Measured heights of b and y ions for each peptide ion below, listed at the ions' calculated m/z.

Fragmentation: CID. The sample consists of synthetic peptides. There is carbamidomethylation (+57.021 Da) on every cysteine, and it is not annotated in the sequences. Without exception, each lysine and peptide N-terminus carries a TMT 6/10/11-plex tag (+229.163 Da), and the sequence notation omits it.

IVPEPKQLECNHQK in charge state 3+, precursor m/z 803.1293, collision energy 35
343.254 <22> "b1"
376.276 <13> "y1"
442.323 <32> "b2"
458.237 <3> "y5^2"
504.334 <12> "y2"
539.375 <2> "b3"
561.868 <7> "b6^2"
625.897 <11> "b7^2"
641.393 <10> "y3"
643.330 <2> "y8^2"
668.418 <27> "b4"
682.439 <10> "b8^2"
746.961 <15> "b9^2"
755.436 <9> "y4"
765.471 <4> "b5"
826.976 <4> "b10^2"
870.485 <80> "y10^2"
883.997 <13> "b11^2"
915.467 <11> "y5"
935.006 <5> "y11^2"
952.527 <5> "b12^2"
983.533 <100> "y12^2"
1016.556 <13> "b13^2"
1033.067 <44> "y13^2"
1044.509 <7> "y6"
1122.729 <1> "b6"
1157.594 <5> "y7"
1285.652 <2> "y8"
1492.914 <1> "b9"

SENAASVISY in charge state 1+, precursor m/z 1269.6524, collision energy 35
446.245 <5> "b2"
560.288 <11> "b3"
631.325 <17> "b4"
702.362 <28> "b5"
789.394 <42> "b6"
888.462 <65> "b7"
953.457 <1> "y9"
1001.547 <100> "b8"
1088.578 <48> "b9"

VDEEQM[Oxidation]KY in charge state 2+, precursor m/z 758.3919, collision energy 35
444.266 <100> "b2"
667.855 <100> "b7^2"
702.351 <33> "b4"
1072.518 <67> "y6"

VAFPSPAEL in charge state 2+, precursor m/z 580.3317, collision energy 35
261.145 <6> "y2"
400.276 <12> "b2"
429.234 <53> "y4"
516.266 <6> "y5"
547.344 <53> "b3"
613.319 <25> "y6"
731.429 <100> "b5"
760.388 <6> "y7"
899.519 <19> "b7"
1028.561 <6> "b8"

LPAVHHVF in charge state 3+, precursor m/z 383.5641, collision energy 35
166.086 <21> "y1"
265.155 <11> "y2"
270.140 <9> "y4^2"
319.674 <13> "y5^2"
343.254 <16> "b1"
355.193 <6> "y6^2"
402.214 <6> "y3"
403.719 <2> "y7^2"
442.769 <100> "b6^2"
492.303 <55> "b7^2"
511.344 <35> "b3"
539.273 <26> "y4"
610.413 <8> "b4"
638.341 <5> "y5"
709.378 <1> "y6"
747.471 <13> "b5"